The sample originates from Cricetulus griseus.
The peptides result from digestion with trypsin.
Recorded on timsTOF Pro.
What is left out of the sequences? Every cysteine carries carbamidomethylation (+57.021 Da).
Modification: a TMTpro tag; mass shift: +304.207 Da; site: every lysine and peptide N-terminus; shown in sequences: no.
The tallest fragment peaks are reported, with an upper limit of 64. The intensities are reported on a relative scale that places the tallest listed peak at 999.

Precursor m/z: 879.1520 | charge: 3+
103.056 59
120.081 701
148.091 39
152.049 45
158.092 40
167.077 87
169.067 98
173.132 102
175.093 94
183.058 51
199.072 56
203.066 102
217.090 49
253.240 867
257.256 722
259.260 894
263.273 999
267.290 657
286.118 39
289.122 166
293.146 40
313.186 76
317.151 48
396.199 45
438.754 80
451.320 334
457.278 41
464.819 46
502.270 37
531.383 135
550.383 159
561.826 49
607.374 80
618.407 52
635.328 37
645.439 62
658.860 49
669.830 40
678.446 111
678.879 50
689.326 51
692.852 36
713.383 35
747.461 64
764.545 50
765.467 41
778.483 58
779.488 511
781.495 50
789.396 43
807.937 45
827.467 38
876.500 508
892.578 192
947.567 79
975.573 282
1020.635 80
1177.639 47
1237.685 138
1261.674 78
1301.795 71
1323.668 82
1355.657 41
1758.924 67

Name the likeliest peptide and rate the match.
LLSEEVFDFSSGQITQVK
Match probability: 99%
Other candidates: none found

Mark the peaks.
imm. F at 120.081, y1 at 451.320, b2 at 531.383, y2 at 550.383, b3 at 618.407, y3 at 678.446, b4 at 747.461, y4 at 779.488, b5 at 876.500, y5 at 892.578, a6 at 947.567, b6 at 975.573, y6 at 1020.635, b8 at 1237.685

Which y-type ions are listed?
y1, y2, y3, y4, y5 and y6.

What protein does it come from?
Exportin-1 (H671_1g3232, A0A061II77), residues 173 to 190 (shared; other genes: 2).

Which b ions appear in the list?
b2, b3, b4, b5, b6 and b8.